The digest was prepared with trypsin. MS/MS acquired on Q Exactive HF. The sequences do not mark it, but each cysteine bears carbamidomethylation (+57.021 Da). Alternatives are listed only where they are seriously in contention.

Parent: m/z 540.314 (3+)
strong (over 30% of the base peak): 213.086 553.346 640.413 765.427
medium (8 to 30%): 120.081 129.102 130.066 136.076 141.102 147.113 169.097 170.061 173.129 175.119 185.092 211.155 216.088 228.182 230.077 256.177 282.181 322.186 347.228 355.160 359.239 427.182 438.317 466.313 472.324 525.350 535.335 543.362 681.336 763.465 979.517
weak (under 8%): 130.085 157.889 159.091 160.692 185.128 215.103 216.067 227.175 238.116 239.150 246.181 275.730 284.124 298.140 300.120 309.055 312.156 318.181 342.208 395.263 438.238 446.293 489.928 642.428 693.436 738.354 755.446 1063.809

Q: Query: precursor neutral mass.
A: Neutral mass: 1617.920 Da; formula: (m/z − 1.00728) × 3.

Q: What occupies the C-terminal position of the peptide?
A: It is arginine (R).

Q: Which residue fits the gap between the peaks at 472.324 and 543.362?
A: The peaks are 71.038 apart, matching alanine (A) with residue mass 71.037.

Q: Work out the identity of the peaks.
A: y1 +R (175.12), y3 +LA (359.24), y4 +I (472.32), y5 +A (543.36), y6 +P (640.41), y7 +D (755.45), b2 +RV (256.18), b4 +PL (466.31), b5 +S (553.35), b7 +PD (765.43), b9 +VD (979.52), b2-NH3 (239.15), b2-NH3++ (120.08), b5-H2O (535.34), a2 (228.18), a4 (438.32), a5 (525.35), int. PA-CO (141.10), int. PA (169.10), int. SP (185.09), int. AI (185.13), int. PD (213.09), int. DV (215.10), int. IL (227.18), int. PAI (282.18), int. DPA (284.12), int. SPD (300.12), int. PDV (312.16), int. PAIL (395.26), int. PDVD (427.18)

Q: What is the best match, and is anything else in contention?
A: RVPLSPDVDPAILAR, probability 0.99

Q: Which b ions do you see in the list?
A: b2, b4, b5, b7 and b9.

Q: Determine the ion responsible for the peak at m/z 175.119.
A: The ion y1 accounts for m/z 175.119: the last residue (R), charge 1+.

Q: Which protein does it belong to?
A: ATP-dependent zinc metalloprotease FtsH (ftsH, B4F2B3, Proteus mirabilis), residues 337 to 351.

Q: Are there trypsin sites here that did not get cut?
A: 1, namely after R1.